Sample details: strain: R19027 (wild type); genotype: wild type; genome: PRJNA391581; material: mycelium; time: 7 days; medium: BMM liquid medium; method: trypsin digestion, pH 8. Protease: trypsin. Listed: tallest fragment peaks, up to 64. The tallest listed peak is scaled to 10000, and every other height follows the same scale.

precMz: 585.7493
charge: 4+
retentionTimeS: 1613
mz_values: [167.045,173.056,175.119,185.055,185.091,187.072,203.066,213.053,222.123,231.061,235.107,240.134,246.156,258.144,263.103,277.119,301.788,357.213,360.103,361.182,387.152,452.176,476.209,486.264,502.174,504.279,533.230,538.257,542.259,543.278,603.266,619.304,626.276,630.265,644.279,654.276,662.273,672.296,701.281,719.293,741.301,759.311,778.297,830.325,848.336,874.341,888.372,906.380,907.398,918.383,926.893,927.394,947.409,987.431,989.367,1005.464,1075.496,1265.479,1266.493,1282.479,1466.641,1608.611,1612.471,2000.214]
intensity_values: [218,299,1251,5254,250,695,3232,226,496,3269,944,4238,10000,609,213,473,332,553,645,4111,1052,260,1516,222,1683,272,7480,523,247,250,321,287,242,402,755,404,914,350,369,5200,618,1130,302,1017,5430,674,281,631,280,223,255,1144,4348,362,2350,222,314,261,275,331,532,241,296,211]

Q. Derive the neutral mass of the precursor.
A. 2338.968 Da. Working: subtract the proton mass 1.00728 from the m/z, then multiply by 4.

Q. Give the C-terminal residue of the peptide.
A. R, arginine.

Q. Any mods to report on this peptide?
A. No, there is none to report.

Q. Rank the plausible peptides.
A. DDEKPSSDDFEKVEGEGDDAR
Reliability: 99%

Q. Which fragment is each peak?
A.
* 173.06 = int. GD
* 175.12 = y1
* 185.09 = int. PS
* 187.07 = int. EG
* 203.07 = a2
* 213.05 = b2-H2O
* 231.06 = b2
* 235.11 = int. DF-CO
* 240.13 = int. EK-H2O
* 246.16 = y2
* 258.14 = int. EK
* 263.10 = int. DF
* 277.12 = int. FE
* 357.21 = int. EKV
* 360.10 = b3
* 361.18 = y3
* 387.15 = int. PSSD
* 476.21 = y4
* 502.17 = int. PSSDD
* 504.28 = int. FEKV
* 533.23 = y5
* 538.26 = y10(2+)
* 654.28 = b6-H2O
* 662.27 = y6
* 701.28 = y7-H2O
* 719.29 = y7
* 741.30 = b7-H2O
* 759.31 = b7
* 830.33 = y8-H2O
* 848.34 = y8
* 874.34 = b8
* 918.38 = y17-NH3(2+)
* 926.89 = y17(2+)
* 947.41 = y9
* 989.37 = b9
* 1075.50 = y10
* 1265.48 = b11
* 1266.49 = b11 isotope
* 1466.64 = y13

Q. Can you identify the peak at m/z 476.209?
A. m/z 476.209 is assigned as y4, that is, the last 4 residues (DDAR), charge 1+.

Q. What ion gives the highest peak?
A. Assignment for m/z 246.156: y2, i.e. the last 2 residues (AR), charge 1+.

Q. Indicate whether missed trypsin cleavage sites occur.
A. Count: 1. Location: after K12.

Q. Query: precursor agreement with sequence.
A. m/z calculated: 585.7491. Resulting error: +0.3 ppm.